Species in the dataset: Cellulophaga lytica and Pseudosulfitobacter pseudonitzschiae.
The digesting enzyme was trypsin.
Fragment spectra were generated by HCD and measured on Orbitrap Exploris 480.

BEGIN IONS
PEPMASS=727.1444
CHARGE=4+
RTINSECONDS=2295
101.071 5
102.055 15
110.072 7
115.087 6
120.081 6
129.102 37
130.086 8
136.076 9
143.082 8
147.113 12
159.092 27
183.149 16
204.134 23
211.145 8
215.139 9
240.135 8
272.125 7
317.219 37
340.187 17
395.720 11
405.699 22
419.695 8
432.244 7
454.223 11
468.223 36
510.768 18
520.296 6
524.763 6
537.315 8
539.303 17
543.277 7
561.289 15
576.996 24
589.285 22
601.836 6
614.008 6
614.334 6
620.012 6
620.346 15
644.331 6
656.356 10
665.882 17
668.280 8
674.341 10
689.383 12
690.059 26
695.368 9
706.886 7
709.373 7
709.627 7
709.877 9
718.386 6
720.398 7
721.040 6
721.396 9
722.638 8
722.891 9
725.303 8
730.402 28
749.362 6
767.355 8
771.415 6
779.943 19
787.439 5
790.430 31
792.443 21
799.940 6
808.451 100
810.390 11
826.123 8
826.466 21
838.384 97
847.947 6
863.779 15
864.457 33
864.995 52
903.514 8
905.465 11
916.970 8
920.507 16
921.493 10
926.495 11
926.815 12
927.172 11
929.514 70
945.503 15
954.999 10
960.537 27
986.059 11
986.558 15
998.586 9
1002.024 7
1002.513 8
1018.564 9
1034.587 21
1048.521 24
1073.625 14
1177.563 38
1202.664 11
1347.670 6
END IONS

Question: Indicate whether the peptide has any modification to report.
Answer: No.

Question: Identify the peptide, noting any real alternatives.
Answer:
  AGWDTHGLPIELGVEKELGITKEDIGK - probable, 90%

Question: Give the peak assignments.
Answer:
mz,ion
101.071,a2
102.055,Imm-E
110.072,Imm-H
129.102,y1-18
130.086,y1-17
147.113,y1
159.092,Imm-W
183.149,internal LP-28
204.134,y2
211.145,internal LP
215.139,internal IT
317.219,y3
340.187,internal PIE
395.720,y7^2
419.695,b8^2
432.244,y4
468.223,b9^2
520.296,y14^3
524.763,b10^2
537.315,y10^2
539.303,y15^3
543.277,y5-18
561.289,y5
576.996,y16^3
589.285,b11^2
601.836,y11^2
620.012,y17^3
665.882,y12^2
668.280,b6
674.341,b13^2
689.383,y6
690.059,y19^3
721.396,y13-18^2
722.638,precursor-18^4
722.891,precursor-17^4
725.303,b7
730.402,y13^2
779.943,y14^2
790.430,y7
792.443,y22^3
799.940,y15-17^2
808.451,y15^2
810.390,a8
826.123,y23^3
838.384,b8
863.779,b24^3
864.995,y16^2
903.514,y8
916.970,b17^2
920.507,y17-18^2
926.495,y25^3
929.514,y17^2
945.503,y26^3
960.537,y9
986.059,y18^2
986.558,y18^2+i
1002.024,b19^2
1034.587,y19^2
1048.521,b10
1073.625,y10
1177.563,b11
1202.664,y11
1347.670,b13

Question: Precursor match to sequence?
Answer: The theoretical value, m/z 727.1381, yields a relative error of +8.7 ppm.